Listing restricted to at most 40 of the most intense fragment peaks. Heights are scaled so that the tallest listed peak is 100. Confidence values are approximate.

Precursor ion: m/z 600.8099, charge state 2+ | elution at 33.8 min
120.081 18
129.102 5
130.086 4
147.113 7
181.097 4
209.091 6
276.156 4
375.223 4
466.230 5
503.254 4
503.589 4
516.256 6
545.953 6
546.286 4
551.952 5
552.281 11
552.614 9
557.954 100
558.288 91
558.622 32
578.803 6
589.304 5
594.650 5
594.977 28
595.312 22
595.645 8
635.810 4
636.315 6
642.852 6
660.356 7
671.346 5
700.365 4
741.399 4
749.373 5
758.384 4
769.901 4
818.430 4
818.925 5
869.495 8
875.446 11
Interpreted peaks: 147.113: y1, 276.156: y2, 375.223: y3, 660.356: y6, 875.446: y8, 129.102: y1-H2O, 130.086: y1-NH3, 209.091: b2-H2O
Best match: EPVSQDAVVEK - 90%
Modified residues: none | Calculated mass: 1199.6034 Da | Explained intensity: 10% | Protein's organism: Trichoplusia ni | Precursor neutral mass: 1199.605 Da | Order taken from the database: E1-V3, S4-Q5, D6-V8

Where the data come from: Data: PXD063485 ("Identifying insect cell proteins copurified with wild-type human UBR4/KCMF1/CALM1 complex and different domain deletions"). The sample was sourced from Trichoplusia ni. The proteins had been digested by trypsin. Instrument and fragmentation method: Orbitrap Exploris 480, HCD.